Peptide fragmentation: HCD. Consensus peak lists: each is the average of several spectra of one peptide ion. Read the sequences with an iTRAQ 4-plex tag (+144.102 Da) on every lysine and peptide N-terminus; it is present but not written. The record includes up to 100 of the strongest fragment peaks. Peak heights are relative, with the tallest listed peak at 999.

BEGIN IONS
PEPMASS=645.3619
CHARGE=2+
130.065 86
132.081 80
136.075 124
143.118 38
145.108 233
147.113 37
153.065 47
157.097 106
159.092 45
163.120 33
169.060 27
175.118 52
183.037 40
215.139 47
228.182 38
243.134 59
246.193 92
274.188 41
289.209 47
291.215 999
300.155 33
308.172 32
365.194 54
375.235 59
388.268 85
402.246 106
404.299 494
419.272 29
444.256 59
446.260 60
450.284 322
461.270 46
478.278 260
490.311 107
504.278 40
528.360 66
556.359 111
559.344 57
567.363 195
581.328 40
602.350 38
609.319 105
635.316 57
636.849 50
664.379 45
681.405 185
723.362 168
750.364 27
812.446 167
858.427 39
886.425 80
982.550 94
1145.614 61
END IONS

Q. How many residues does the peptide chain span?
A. Residues: 8.

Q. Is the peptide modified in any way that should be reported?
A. No, there is none to report.

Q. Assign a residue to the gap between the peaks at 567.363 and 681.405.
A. The two peaks differ by 114.042; this matches asparagine (N), residue mass 114.043.

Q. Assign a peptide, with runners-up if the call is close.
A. YGLMNYLK [99%]

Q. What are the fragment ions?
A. 291.215: y1 +K; 404.299: y2 +L; 567.363: y3 +Y; 681.405: y4 +N; 812.446: y5 +M; 982.550: y7 +GL; 308.172: b1 +Y; 365.194: b2 +G; 478.278: b3 +L; 609.319: b4 +M; 723.362: b5 +N; 886.425: b6 +Y; 274.188: y1-NH3; 664.379: y4-NH3; 450.284: a3; 581.328: a4; 858.427: a6; 636.849: parent-NH3(2+); 136.075: imm(Y); 145.108: whole tag

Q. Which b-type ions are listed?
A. b1, b2, b3, b4, b5 and b6.

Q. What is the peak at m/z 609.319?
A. The peak at m/z 609.319 belongs to b4, i.e. the first 4 residues (YGLM), charge 1+.

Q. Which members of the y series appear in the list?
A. y1, y2, y3, y4, y5 and y7.